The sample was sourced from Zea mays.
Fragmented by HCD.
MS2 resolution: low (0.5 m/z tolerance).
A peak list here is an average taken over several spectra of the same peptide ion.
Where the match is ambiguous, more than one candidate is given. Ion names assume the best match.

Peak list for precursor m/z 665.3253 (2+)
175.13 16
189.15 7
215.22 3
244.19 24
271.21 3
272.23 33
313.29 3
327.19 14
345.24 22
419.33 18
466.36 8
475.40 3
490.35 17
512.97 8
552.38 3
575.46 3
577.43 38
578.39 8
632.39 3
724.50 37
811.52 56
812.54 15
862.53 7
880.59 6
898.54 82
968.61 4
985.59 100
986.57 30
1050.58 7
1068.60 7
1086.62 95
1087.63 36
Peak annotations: {"175.13": "y_1", "244.19": "b_3", "272.23": "y_2", "327.19": "b_4-H2O", "345.24": "b_4", "419.33": "y_3", "490.35": "y_4", "577.43": "y_5", "578.39": "y_5 M+1", "724.50": "y_6", "811.52": "y_7", "812.54": "y_7 M+1", "880.59": "y_8-H2O", "898.54": "y_8", "968.61": "y_9-NH3", "985.59": "y_9", "986.57": "y_9 M+1", "1068.60": "y_10-H2O", "1086.62": "y_10", "1087.63": "y_10 M+1"}
Rank 1: SGVTSSSFSAFPR
Confidence: 99%
Close rivals: -
Chemical formula: C58H88N16O20